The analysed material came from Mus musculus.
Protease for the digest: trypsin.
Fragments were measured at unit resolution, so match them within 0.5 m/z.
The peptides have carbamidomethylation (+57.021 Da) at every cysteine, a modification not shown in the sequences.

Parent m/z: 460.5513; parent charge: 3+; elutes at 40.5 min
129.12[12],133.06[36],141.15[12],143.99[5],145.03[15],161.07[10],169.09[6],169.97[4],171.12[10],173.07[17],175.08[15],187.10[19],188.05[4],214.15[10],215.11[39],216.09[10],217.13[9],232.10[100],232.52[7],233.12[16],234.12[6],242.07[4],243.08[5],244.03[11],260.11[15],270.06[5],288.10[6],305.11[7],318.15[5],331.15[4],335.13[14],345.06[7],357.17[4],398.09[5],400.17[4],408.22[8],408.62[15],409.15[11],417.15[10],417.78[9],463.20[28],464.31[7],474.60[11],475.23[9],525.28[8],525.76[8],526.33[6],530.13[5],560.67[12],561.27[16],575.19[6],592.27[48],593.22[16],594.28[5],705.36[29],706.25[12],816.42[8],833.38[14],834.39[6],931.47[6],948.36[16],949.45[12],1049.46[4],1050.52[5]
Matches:
1) CVATDQLEKCR (confidence 99%)
Mods: only the fixed ones | Error: -0.9 ppm | Matched intensity: 57% | Bond coverage: 9 of 10 | Neutral mass: 1378.632 Da | Stretches of unproven order: C1-V2
What each peak is: a1 (133.06), y1 (175.08), a2 (232.10), b2-H2O (242.07), b2 (260.11), y2-NH3 (318.15), b3 (331.15), y2 (335.13), y6-H2O²⁺ (408.22), y6²⁺ (417.15), y3 (463.20), y3 iso1 (464.31), y7²⁺ (474.60), y8²⁺ (525.28), y9²⁺ (561.27), y4-NH3 (575.19), y4 (592.27), y4 iso1 (593.22), y5 (705.36), y5 iso1 (706.25), y6-NH3 (816.42), y6 (833.38), y6 iso1 (834.39), y7-NH3 (931.47), y7 (948.36), y7 iso1 (949.45), y8 (1049.46)